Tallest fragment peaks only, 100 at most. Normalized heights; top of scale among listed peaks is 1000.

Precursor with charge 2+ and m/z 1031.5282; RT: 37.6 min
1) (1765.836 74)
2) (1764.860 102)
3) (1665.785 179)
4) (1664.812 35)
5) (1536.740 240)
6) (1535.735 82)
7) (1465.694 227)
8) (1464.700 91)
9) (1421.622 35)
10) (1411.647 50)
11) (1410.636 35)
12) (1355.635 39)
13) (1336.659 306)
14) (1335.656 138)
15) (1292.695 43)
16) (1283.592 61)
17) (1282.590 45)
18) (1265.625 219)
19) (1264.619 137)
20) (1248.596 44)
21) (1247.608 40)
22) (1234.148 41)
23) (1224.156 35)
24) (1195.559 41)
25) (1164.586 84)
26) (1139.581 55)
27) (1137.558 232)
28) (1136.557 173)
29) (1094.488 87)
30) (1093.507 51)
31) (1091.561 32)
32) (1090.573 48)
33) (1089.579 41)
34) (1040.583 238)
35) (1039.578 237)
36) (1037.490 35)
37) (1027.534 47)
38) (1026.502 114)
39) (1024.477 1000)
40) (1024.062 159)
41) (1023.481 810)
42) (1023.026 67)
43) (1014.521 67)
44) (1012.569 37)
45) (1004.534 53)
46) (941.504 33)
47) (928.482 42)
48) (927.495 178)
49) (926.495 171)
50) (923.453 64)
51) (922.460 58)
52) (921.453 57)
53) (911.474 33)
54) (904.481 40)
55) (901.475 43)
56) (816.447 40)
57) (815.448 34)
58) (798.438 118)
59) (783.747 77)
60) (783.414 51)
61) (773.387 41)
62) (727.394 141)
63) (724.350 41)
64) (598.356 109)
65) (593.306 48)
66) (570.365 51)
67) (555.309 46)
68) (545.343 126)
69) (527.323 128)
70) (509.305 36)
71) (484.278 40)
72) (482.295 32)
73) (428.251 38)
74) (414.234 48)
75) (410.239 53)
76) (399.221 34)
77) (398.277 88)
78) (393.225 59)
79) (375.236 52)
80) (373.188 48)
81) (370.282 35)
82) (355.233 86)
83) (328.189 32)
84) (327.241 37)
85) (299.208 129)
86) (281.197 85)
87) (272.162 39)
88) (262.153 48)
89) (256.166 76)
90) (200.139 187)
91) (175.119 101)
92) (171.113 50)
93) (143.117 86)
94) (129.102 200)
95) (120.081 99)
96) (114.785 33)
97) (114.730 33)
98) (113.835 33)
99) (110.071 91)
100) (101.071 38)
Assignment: AKVVEAEAQIPMAMAEAFR - 99%
Formula: C90H148N24O27S2
Mass error: +1.5 ppm
Matched intensity: 53%
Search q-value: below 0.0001
Precursor neutral mass: 2061.042 Da
Stretches of unproven order: A1-K2, P11-A13, A15-E16, A17-F18
Annotation: 101.071: Imm-Q; 120.081: Imm-F; 175.119: y1+; 200.139: b2+; 281.197: b3-H2O+; 299.208: b3+; 327.241: internal KVV; 328.189: internal VVE; 370.282: a4+; 393.225: y3+; 398.277: b4+; 410.239: internal AQIP; 509.305: b5-H2O+; 527.323: b5+; 570.365: a6+; 593.306: y5+; 598.356: b6+; 724.350: y6+; 727.394: b7+; 798.438: b8+; 923.453: y17-NH3++; 926.495: b9+; 927.495: b9+ isotope; 1023.481: y9+; 1024.477: y9+ isotope; 1039.578: b10+; 1040.583: b10+ isotope; 1136.557: y10+; 1137.558: y10+ isotope; 1264.619: y11+; 1335.656: y12+; 1464.700: y13+; 1535.735: y14+

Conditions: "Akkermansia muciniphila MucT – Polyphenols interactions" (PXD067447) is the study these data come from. The sample was prepared from Akkermansia muciniphila ATCC BAA-835. Experimental condition: strain: MucT (ATCC BAA-835); material: cells; medium: basal medium; treatment: vehicle control; time: 12 h. Enzyme: trypsin. Mass spectrometer: Orbitrap Exploris 480. Fragmentation method: HCD.